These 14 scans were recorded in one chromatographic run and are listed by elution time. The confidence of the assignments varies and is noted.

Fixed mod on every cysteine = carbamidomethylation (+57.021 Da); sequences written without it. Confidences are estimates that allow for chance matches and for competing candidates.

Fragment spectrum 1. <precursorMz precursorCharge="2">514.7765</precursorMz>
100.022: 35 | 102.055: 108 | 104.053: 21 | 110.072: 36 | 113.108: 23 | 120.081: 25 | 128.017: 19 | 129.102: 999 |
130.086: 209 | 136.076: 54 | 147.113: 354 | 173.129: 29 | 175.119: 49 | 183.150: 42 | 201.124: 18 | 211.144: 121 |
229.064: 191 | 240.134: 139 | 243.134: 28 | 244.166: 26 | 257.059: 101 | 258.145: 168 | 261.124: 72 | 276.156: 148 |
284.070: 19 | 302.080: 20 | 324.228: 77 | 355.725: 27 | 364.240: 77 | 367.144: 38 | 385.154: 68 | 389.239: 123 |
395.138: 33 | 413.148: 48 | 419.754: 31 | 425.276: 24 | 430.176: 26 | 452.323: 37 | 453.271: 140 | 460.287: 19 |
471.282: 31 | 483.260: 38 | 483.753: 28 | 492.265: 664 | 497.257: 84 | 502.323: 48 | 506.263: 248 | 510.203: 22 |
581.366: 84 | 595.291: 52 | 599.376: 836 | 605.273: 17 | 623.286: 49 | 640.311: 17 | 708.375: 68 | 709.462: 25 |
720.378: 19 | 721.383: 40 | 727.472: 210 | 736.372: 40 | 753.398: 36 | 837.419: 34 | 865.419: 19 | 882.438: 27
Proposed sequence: NPSMPIIEK 0.25
Fragment ions: y1 at 147.113 | y2 at 276.156 | y3 at 389.239 | y4 at 502.323 | y5 at 599.376 | b4 at 430.176 | b6 at 640.311 | b7 at 753.398 | b8 at 882.438 | y1-H2O at 129.102 | y1-NH3 at 130.086 | y2-H2O at 258.145 | y5-H2O at 581.366 | b4-NH3 at 413.148 | b5-NH3 at 510.203 | b6-NH3 at 623.286 | b7-NH3 at 736.372 | b8-NH3 at 865.419 | parent-NH3²⁺ at 506.263 | int. PII at 324.228 | int. PIIE at 453.271 | E immonium at 102.055 | M immonium at 104.053

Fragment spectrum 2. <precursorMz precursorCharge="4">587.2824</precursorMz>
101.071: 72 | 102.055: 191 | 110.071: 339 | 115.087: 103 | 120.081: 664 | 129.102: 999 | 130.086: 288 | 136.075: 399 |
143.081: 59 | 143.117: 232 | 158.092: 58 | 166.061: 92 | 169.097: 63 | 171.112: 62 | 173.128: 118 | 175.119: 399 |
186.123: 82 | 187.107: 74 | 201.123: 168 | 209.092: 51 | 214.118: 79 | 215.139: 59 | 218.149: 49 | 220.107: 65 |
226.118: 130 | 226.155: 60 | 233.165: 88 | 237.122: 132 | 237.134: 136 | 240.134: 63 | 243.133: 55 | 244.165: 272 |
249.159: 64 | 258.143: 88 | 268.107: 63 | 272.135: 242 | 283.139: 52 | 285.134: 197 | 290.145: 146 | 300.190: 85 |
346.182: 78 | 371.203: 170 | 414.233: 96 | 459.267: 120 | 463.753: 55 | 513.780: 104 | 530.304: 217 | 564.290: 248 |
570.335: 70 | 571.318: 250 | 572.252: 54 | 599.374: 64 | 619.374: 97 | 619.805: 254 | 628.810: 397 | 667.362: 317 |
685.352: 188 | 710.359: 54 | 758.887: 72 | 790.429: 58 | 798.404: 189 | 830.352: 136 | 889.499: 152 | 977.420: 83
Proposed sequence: VNKDDEEFIESNKMHAINGR 0.99
Fragment ions: y1 at 175.119 | y3 at 346.182 | y4 at 459.267 | y5 at 530.304 | y6 at 667.362 | y7 at 798.404 | y8²⁺ at 463.753 | y10²⁺ at 564.290 | y11²⁺ at 628.810 | y12²⁺ at 685.352 | y13²⁺ at 758.887 | b2 at 214.118 | b7 at 830.352 | b8 at 977.420 | y1-NH3 at 158.092 | y11-H2O²⁺ at 619.805 | a2 at 186.123 | E immonium at 102.055 | H immonium at 110.071 | F immonium at 120.081

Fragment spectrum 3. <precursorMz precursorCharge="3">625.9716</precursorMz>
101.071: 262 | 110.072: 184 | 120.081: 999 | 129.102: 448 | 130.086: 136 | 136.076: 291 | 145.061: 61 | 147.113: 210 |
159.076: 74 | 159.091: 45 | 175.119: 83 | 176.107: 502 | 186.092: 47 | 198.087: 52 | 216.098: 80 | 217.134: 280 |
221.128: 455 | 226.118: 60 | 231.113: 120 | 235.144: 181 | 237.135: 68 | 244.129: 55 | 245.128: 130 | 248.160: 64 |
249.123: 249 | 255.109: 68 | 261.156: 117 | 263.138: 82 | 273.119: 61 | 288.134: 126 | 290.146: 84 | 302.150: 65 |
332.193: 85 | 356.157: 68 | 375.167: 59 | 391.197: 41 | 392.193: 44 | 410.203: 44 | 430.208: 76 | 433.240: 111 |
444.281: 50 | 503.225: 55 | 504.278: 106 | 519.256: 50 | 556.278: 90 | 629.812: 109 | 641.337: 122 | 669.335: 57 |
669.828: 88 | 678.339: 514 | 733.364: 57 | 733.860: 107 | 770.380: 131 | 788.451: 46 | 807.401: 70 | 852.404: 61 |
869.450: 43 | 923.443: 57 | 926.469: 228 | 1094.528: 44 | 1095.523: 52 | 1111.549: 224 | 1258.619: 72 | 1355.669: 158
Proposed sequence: FTGSQPFGQGVEHATANK 0.99
Fragment ions: y1 at 147.113 | y2 at 261.156 | y3 at 332.193 | y4 at 433.240 | y5 at 504.278 | y6 at 641.337 | y7 at 770.380 | y8 at 869.450 | y9 at 926.469 | y11 at 1111.549 | y11²⁺ at 556.278 | y12 at 1258.619 | y12²⁺ at 629.812 | y13 at 1355.669 | y13²⁺ at 678.339 | b2 at 249.123 | y1-H2O at 129.102 | y1-NH3 at 130.086 | y2-NH3 at 244.129 | y10-NH3²⁺ at 519.256 | y11-NH3 at 1094.528 | y13-H2O²⁺ at 669.335 | y13-NH3²⁺ at 669.828 | y14-H2O²⁺ at 733.364 | y14-NH3²⁺ at 733.860 | b2-H2O at 231.113 | b3-H2O at 288.134 | b4-H2O at 375.167 | b5-H2O at 503.225 | a2 at 221.128 | int. GS at 145.061 | int. TG at 159.076 | int. SQ-H2O at 198.087 | int. SQ at 216.098 | int. PF-CO at 217.134 | int. QP at 226.118 | int. PF at 245.128 | int. GSQ-H2O at 255.109 | int. GSQ at 273.119 | int. PFG at 302.150 | int. QPFG at 430.208 | Q immonium at 101.071 | H immonium at 110.072 | F immonium at 120.081 | y11-NH3 isotope at 1095.523

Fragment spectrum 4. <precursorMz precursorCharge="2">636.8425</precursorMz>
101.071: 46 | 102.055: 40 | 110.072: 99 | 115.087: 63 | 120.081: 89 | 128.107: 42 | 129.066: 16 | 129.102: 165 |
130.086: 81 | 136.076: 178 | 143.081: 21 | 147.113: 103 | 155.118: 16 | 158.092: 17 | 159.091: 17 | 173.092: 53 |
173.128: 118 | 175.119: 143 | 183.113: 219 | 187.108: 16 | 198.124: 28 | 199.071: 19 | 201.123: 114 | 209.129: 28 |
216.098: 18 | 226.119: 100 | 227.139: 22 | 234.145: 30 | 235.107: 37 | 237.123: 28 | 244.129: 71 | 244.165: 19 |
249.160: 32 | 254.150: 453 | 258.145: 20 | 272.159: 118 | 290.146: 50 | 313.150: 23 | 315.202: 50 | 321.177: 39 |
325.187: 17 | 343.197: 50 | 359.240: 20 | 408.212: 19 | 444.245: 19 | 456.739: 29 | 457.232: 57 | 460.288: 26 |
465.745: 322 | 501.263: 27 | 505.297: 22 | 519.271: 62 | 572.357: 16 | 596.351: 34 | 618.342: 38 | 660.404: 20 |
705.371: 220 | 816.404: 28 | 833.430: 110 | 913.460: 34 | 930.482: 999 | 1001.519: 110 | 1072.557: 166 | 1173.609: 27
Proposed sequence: VTAAPQSVCALR 0.99
Fragment ions: y1 at 175.119 | y3 at 359.240 | y4 at 519.271 | y5 at 618.342 | y6 at 705.371 | y7 at 833.430 | y8 at 930.482 | y8²⁺ at 465.745 | y9 at 1001.519 | y9²⁺ at 501.263 | y10 at 1072.557 | y11 at 1173.609 | b2 at 201.123 | b3 at 272.159 | b4 at 343.197 | y1-NH3 at 158.092 | y7-NH3 at 816.404 | y7-H2O²⁺ at 408.212 | y8-NH3 at 913.460 | y8-H2O²⁺ at 456.739 | y8-NH3²⁺ at 457.232 | b2-H2O at 183.113 | b3-H2O at 254.150 | b4-H2O at 325.187 | a2 at 173.128 | a3 at 244.165 | a4 at 315.202 | int. AA-CO at 115.087 | int. AA at 143.081 | int. TA at 173.092 | int. SV at 187.108 | int. PQ-CO at 198.124 | int. QS at 216.098 | int. PQ at 226.119 | int. TAA at 244.129 | int. PQS at 313.150 | Q immonium at 101.071

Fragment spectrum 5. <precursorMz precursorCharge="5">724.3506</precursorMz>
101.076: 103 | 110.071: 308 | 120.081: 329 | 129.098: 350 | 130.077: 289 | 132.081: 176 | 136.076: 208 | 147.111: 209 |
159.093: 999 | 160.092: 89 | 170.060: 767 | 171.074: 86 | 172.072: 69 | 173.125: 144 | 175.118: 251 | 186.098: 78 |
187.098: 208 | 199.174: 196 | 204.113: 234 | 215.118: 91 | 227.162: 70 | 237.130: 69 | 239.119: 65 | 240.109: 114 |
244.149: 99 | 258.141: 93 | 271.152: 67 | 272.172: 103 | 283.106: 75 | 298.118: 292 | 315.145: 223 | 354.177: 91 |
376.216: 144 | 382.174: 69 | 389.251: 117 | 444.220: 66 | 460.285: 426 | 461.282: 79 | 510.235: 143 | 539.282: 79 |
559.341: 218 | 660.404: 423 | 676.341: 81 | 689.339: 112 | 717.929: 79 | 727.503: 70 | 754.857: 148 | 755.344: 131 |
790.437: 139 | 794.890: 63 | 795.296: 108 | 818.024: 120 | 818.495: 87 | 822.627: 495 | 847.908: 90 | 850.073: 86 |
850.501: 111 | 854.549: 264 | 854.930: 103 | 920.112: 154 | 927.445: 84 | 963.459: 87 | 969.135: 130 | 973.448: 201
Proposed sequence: LTVDKSRWQEGNVFSCSVM[Oxidation]HEALHNHYTQK 0.40 or LTVDKSRWQQGNVFSCSVM[Oxidation]HEALHNHYTQK via the M+1 peak 0.15 or LTVDKSRW[Oxidation]QEGNVFSCSVMHEALHNHYTQK 0.05
Fragment ions (top candidate): y1 at 147.111 | y3 at 376.216 | y4 at 539.282 | y5 at 676.341 | y7 at 927.445 | y11²⁺ at 689.339 | y2-NH3 at 258.141 | H immonium at 110.071 | F immonium at 120.081 | Y immonium at 136.076 | W immonium at 159.093

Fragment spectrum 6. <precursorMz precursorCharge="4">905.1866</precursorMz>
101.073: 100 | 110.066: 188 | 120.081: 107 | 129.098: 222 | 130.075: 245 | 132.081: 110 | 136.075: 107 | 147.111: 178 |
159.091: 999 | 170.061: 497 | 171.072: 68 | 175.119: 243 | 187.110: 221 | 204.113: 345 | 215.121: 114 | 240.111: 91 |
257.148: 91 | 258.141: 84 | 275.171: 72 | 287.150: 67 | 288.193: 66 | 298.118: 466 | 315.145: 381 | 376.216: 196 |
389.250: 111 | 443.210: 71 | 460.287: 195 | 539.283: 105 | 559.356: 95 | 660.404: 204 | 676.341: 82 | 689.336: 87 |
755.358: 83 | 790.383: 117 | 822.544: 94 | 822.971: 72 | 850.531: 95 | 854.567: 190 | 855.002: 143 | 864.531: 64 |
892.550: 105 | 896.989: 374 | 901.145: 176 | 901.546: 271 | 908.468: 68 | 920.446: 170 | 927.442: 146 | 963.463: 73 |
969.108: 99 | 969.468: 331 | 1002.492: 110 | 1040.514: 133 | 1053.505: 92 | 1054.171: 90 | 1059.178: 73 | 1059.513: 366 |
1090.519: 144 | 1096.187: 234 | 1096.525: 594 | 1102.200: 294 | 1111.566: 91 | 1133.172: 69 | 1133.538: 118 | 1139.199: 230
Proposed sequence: LTVDKSRWQEGNVFSCSVM[Oxidation]HEALHNHYTQK 0.65 or LTVDKSRWQQGNVFSCSVM[Oxidation]HEALHNHYTQK via the M+1 peak 0.25
Different peptides fit this precursor.
Fragment ions (top candidate): y1 at 147.111 | y2 at 275.171 | y3 at 376.216 | y4 at 539.283 | y5 at 676.341 | y6 at 790.383 | y7 at 927.442 | y8 at 1040.514 | y9 at 1111.566 | y11²⁺ at 689.336 | y2-NH3 at 258.141 | F immonium at 120.081 | Y immonium at 136.075 | W immonium at 159.091

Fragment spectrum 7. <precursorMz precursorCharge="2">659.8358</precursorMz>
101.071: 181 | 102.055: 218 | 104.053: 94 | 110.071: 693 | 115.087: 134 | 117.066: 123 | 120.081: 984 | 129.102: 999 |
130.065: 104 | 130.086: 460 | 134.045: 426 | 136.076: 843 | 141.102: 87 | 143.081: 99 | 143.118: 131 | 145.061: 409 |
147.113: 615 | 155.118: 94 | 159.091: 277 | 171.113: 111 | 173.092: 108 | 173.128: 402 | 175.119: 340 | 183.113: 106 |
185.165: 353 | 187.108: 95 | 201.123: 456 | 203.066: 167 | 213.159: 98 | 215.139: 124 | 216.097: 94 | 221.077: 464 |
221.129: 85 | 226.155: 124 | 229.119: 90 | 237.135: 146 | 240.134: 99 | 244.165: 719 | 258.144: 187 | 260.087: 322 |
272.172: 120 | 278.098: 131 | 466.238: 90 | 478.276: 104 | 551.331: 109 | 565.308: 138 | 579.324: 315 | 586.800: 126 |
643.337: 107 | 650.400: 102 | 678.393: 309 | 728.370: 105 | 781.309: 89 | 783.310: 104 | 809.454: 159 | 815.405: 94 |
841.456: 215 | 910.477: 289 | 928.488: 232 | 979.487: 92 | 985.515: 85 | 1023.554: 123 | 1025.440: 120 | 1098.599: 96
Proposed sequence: LSGALHVYSLGSD 0.99
Fragment ions: y1 at 134.045 | y2 at 221.077 | y3 at 278.098 | b2 at 201.123 | b3 at 258.144 | b6 at 579.324 | b7 at 678.393 | b8 at 841.456 | b9 at 928.488 | b11 at 1098.599 | y2-H2O at 203.066 | y3-H2O at 260.087 | b2-H2O at 183.113 | b3-H2O at 240.134 | b9-H2O at 910.477 | b10-H2O at 1023.554 | a2 at 173.128 | a6 at 551.331 | a7 at 650.400 | int. SGA at 216.097 | H immonium at 110.071 | Y immonium at 136.076

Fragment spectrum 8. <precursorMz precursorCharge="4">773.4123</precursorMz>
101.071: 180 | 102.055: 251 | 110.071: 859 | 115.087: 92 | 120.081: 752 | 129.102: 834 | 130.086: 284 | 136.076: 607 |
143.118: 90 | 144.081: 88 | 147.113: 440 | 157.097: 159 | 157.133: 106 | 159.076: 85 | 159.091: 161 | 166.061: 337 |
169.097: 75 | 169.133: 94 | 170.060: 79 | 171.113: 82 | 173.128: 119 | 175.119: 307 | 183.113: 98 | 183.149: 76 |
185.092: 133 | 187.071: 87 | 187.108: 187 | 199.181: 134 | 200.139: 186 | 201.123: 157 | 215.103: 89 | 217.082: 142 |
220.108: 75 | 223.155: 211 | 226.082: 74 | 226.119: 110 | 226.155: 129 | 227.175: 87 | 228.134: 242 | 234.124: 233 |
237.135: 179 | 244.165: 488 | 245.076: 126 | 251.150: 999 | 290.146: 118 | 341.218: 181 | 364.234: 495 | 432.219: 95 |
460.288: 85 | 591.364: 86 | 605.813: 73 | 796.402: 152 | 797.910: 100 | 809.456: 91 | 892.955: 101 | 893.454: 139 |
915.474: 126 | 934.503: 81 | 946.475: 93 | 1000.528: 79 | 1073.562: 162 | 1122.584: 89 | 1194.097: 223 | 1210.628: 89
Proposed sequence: LHLLNIGGSQDIHVVHFHGQTLLENGNK 0.90
Fragment ions: y1 at 147.113 | y4 at 432.219 | y10 at 1073.562 | y11 at 1210.628 | y11²⁺ at 605.813 | y16²⁺ at 915.474 | y22²⁺ at 1194.097 | y22³⁺ at 796.402 | b2 at 251.150 | b3 at 364.234 | b5 at 591.364 | y1-H2O at 129.102 | y1-NH3 at 130.086 | b18-H2O²⁺ at 1000.528 | a2 at 223.155 | int. IGG at 228.134 | int. LLN at 341.218 | Q immonium at 101.071 | E immonium at 102.055 | H immonium at 110.071 | F immonium at 120.081

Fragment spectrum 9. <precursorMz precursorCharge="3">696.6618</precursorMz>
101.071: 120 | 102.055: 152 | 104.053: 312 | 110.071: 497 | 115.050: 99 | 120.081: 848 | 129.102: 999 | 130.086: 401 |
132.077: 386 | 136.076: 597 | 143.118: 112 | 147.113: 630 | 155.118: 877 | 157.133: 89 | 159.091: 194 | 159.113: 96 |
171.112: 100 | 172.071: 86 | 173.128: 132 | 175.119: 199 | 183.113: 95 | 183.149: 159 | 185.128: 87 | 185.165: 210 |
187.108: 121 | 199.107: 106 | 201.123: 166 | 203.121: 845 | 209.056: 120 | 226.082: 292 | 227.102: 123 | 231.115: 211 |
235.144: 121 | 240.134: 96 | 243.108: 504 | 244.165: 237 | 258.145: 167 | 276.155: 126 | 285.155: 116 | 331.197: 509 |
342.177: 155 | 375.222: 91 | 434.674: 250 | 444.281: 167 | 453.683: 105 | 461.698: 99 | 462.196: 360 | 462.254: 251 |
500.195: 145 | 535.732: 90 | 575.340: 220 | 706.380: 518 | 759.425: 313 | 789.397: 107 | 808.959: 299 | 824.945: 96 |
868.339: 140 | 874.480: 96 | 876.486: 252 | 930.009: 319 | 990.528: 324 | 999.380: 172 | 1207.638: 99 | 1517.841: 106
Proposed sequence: DDKHEQDMVNGIMLSVEK 0.99
Fragment ions: y1 at 147.113 | y2 at 276.155 | y3 at 375.222 | y4 at 462.254 | y5 at 575.340 | y6 at 706.380 | y8 at 876.486 | y9 at 990.528 | b7 at 868.339 | b7²⁺ at 434.674 | b8 at 999.380 | b8²⁺ at 500.195 | y1-H2O at 129.102 | y1-NH3 at 130.086 | y2-H2O at 258.145 | int. NGI at 285.155 | Q immonium at 101.071 | E immonium at 102.055 | M immonium at 104.053 | H immonium at 110.071

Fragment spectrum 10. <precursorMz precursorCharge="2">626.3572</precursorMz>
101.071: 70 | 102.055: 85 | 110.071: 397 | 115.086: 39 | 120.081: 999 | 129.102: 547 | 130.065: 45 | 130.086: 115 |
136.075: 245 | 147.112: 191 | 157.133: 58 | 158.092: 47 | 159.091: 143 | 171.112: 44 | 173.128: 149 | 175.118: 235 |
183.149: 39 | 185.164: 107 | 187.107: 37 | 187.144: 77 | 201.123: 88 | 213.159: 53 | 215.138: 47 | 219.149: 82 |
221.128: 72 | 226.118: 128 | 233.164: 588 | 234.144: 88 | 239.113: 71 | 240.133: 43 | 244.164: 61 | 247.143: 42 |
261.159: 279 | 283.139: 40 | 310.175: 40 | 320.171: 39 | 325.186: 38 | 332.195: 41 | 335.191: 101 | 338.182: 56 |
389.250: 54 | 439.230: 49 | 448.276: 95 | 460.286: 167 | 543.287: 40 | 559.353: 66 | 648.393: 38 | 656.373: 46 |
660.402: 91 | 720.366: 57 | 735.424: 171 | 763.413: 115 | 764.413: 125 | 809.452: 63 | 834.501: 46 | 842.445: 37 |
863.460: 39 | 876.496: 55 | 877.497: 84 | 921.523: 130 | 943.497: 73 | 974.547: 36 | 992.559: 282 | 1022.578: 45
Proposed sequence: unknown

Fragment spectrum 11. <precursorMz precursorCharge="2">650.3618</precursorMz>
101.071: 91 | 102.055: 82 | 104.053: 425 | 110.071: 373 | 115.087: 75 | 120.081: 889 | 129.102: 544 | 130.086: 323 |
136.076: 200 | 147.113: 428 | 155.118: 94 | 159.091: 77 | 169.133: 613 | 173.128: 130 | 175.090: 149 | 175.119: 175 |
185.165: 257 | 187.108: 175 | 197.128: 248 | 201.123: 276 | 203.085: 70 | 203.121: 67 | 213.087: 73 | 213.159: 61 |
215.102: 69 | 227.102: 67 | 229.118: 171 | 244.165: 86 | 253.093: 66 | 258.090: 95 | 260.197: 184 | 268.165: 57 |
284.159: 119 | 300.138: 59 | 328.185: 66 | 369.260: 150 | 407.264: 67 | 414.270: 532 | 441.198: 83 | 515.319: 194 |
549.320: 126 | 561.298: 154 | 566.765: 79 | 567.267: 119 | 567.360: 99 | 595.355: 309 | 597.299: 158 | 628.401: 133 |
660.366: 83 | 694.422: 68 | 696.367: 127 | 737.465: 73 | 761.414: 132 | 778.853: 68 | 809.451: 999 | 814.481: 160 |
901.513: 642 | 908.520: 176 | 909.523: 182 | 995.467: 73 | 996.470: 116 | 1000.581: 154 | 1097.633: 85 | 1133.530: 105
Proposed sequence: MAPVSWITPGLK 0.99
Fragment ions: y1 at 147.113 | y2 at 260.197 | y4 at 414.270 | y5 at 515.319 | y6 at 628.401 | y7 at 814.481 | y8 at 901.513 | y9 at 1000.581 | y10 at 1097.633 | y10²⁺ at 549.320 | b2 at 203.085 | b3 at 300.138 | y1-H2O at 129.102 | y1-NH3 at 130.086 | a2 at 175.090 | int. APV at 268.165 | int. PVS at 284.159 | M immonium at 104.053 | W immonium at 159.091

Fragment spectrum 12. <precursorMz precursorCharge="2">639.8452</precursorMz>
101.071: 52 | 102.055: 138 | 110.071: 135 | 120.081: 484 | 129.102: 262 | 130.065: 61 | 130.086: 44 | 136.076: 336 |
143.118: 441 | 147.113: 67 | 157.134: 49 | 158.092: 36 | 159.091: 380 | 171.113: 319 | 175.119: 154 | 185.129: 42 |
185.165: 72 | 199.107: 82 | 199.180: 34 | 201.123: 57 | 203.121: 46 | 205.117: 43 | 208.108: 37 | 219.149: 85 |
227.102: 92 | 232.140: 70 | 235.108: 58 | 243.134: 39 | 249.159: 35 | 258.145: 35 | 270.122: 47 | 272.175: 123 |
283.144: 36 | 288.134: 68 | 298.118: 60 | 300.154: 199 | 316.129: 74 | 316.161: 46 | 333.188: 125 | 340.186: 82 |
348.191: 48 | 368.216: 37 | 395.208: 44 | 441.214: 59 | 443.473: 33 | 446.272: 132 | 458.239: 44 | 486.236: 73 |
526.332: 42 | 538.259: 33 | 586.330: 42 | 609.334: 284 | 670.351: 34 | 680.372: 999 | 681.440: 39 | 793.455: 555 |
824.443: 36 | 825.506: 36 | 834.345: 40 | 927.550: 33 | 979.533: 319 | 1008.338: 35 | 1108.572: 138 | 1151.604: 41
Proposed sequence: no confident match

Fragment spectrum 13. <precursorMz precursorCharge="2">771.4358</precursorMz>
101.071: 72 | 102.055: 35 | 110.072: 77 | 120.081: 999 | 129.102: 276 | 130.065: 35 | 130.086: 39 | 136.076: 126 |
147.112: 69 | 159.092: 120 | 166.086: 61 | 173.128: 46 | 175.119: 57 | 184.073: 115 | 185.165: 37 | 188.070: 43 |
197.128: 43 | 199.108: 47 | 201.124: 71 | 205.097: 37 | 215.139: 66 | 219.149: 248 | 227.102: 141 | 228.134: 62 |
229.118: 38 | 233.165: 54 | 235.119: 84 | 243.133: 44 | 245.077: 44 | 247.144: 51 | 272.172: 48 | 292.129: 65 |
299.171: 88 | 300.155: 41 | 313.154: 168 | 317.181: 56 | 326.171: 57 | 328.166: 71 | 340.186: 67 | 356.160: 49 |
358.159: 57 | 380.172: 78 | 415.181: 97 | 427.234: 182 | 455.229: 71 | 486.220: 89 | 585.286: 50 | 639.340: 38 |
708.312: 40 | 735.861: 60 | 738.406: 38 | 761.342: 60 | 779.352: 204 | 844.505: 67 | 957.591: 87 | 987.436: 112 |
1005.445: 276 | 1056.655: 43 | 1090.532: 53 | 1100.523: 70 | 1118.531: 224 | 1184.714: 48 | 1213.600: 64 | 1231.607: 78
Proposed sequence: [Acetyl]-SDLGAVISLLLWGR 0.90
Fragment ions: y1 at 175.119 | y7 at 844.505 | y8 at 957.591 | y9 at 1056.655 | y11 at 1184.714 | b2 at 245.077 | b3 at 358.159 | b4 at 415.181 | b5 at 486.220 | b6 at 585.286 | a1 at 102.055 | W immonium at 159.092

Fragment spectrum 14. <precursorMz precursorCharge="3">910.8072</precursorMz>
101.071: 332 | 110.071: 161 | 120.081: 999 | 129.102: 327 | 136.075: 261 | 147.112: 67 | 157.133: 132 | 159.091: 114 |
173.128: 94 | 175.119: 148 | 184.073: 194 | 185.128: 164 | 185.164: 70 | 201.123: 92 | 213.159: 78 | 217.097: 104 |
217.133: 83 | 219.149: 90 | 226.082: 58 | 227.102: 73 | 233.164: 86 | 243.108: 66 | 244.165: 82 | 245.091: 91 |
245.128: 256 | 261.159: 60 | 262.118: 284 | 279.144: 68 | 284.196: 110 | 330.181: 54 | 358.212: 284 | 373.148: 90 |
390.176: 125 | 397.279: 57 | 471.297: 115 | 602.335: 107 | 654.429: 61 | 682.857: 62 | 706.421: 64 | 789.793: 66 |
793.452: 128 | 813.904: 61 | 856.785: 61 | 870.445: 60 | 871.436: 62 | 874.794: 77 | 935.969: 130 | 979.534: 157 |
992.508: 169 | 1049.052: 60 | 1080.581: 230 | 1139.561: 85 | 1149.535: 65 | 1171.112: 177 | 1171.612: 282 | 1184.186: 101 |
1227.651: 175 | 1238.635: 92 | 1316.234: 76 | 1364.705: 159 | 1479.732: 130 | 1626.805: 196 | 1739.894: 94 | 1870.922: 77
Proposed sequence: FNQPFIIMIFDHFTWSSLFLAR 0.90
Fragment ions: y1 at 175.119 | y6 at 706.421 | y7 at 793.452 | y8 at 979.534 | y9 at 1080.581 | y10 at 1227.651 | y11 at 1364.705 | y11²⁺ at 682.857 | y12 at 1479.732 | y13 at 1626.805 | y13²⁺ at 813.904 | y14 at 1739.894 | y14²⁺ at 870.445 | y15 at 1870.922 | y15²⁺ at 935.969 | y16²⁺ at 992.508 | y17²⁺ at 1049.052 | y19²⁺ at 1171.112 | b2 at 262.118 | b3 at 390.176 | b2-NH3 at 245.091 | b3-NH3 at 373.148 | int. LA-CO at 157.133 | int. SL-CO at 173.128 | int. LA at 185.128 | int. SL at 201.123 | int. PF-CO at 217.133 | int. FI-CO at 233.164 | int. NQ at 243.108 | int. PF at 245.128 | int. FI at 261.159 | int. PFI at 358.212 | int. PFII at 471.297 | int. PFIIM at 602.335 | Q immonium at 101.071 | H immonium at 110.071 | F immonium at 120.081 | W immonium at 159.091 | y19²⁺ isotope at 1171.612

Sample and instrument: Species listed for the study: Homo sapiens and Mycobacterium tuberculosis H37Rv. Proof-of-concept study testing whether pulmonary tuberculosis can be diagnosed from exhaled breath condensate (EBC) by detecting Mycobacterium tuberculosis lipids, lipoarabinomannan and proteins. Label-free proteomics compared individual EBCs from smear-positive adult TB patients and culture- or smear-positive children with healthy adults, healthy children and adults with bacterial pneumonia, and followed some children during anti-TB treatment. Conditions of this sample: material: exhaled breath condensate; extract: total protein, trypsin digest. Cleavage enzyme: trypsin. The instrument used was Q Exactive HF-X.